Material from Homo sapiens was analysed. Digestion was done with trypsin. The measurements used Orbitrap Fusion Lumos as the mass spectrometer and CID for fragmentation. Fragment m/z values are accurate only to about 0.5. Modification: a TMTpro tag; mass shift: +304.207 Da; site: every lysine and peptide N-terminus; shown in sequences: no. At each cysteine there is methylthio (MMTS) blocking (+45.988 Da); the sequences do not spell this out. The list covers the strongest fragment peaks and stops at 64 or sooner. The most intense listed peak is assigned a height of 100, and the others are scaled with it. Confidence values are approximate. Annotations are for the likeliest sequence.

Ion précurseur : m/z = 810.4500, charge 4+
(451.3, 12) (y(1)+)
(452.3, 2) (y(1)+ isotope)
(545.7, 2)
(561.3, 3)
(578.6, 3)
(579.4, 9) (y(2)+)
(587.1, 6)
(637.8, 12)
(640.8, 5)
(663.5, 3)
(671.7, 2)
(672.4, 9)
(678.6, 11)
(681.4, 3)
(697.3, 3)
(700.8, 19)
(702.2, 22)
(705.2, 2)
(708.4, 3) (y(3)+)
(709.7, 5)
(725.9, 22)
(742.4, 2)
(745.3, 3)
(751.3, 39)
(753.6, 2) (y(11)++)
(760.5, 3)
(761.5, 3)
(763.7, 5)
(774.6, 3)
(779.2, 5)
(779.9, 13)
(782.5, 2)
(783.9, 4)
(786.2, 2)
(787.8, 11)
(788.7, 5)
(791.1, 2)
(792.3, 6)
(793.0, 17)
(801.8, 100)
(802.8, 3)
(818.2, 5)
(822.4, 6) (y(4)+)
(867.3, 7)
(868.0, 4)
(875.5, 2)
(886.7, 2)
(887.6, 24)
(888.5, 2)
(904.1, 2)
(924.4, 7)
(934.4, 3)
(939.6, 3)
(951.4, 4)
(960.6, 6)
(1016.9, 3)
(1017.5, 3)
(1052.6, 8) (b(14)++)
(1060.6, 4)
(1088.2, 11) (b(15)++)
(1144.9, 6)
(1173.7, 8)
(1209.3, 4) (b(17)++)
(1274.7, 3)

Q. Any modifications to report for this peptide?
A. None.

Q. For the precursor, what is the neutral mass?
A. That works out to 3237.771 Da: (m/z − 1.00728) × 4.

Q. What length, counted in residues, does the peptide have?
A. 21 residues in total.

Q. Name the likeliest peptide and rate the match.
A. GFKDTSQYVVGELAALENEQK
How sure: 99%

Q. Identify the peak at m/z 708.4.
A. m/z 708.4 represents y(3)+, namely the last 3 residues (EQK), charge 1+.

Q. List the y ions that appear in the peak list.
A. y1, y2, y3, y4 and y11.

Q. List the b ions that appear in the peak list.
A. b14, b15 and b17.

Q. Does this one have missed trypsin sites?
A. 1, located after K3.